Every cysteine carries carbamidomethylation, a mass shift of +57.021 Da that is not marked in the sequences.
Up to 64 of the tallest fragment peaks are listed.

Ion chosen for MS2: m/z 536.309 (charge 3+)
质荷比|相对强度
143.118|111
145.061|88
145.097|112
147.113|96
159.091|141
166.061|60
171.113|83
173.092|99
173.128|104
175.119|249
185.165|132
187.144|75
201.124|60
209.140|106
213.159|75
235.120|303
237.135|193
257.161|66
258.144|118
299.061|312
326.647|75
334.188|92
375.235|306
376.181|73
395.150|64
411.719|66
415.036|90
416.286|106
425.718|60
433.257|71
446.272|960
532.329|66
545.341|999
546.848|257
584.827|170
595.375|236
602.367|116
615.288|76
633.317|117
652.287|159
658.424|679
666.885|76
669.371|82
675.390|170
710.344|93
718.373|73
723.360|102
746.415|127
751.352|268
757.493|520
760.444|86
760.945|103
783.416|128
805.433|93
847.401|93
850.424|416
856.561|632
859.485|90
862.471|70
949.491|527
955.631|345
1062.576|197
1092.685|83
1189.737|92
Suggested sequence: SGLCPHVVVLVATVR (confidence 99%)
PTMs: only the fixed ones; Elemental formula: C71H123N21O19S; Source protein: C-1-tetrahydrofolate synthase, cytoplasmic (MTHFD1, P11586); Residues: 688-702; Organism: Homo sapiens
Marked peaks:
143.118,int(GL-CO)
145.061,b2
145.097,int(AT-CO)
171.113,int(GL)
173.092,int(AT)
173.128,int(TV-CO)
175.119,y1
185.165,int(VL-CO)
201.124,int(TV)
209.140,int(HV-CO)
213.159,int(VL)
235.120,int(PH)
237.135,int(HV)
257.161,y2-NH3
258.144,b3
326.647,b6 2+
334.188,int(PHV)
375.235,y3
376.181,b7 2+
395.150,int(CPH)
425.718,b8 2+
433.257,int(PHVV)
446.272,y4
545.341,y5
546.848,y10 2+
595.375,y11 2+
652.287,b6
658.424,y6
675.390,y12 2+
723.360,a7
751.352,b7
757.493,y7
760.444,y14 2+
760.945,y14 2+ M+1
850.424,b8
856.561,y8
949.491,b9
955.631,y9
1062.576,b10
1092.685,y10
1189.737,y11

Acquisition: Organism: Homo sapiens. Experimental condition: strain: NB4; material: cells; medium: RPMI-1640; method: label-free nanoLC-MS/MS, Q Exactive, Top10 HCD. Fragmentation method: HCD.